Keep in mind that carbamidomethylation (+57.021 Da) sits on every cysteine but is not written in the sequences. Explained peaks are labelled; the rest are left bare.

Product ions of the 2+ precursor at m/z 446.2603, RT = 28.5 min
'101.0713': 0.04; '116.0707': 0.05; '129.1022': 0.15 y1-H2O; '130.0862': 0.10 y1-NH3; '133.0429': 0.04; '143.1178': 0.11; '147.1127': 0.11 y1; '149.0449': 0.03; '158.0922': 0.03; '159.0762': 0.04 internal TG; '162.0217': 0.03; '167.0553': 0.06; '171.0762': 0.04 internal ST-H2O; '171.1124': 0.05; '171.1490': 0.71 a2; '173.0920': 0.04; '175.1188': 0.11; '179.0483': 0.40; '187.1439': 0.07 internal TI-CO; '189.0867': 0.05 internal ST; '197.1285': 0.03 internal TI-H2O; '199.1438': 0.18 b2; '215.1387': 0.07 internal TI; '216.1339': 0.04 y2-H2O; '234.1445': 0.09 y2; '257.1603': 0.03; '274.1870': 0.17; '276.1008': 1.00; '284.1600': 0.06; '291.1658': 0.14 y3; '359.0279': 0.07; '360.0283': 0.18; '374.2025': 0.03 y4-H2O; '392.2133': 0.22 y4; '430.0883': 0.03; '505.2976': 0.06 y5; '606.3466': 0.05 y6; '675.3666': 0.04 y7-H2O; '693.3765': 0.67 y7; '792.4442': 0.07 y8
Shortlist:
1. VVSTITGSK [confident, 99%]
Mods: none; Chemical formula: C38H70N10O14; Theoretical neutral mass: 890.5073 Da; Intensity explained: 54%; Bond coverage: 8 of 8; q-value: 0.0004; Protein: Prohibitin (bma-phb-1, A0A0J9YC91); Location: 78-86; Precursor neutral mass: 890.506 Da

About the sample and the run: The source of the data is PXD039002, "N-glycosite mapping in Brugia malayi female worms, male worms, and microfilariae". Species sampled: Brugia malayi. Worm lysis in SDS/DTT, FASP trypsin digestion, optional Fbs1-GYR N-glycopeptide enrichment, PNGase F deglycosylation in 18O water; nanoLC C18 (Aurora 25 cm) 180 min gradient, Q Exactive, top-10 stepped-energy HCD, technical triplicates. Conditions of this sample: material: microfilariae; time: microfilariae; treatment: PNGase F deglycosylation in 18O water; extract: total tryptic peptides (no enrichment). The sample was digested using trypsin. The instrument in this experiment was Q Exactive; ions were fragmented by HCD.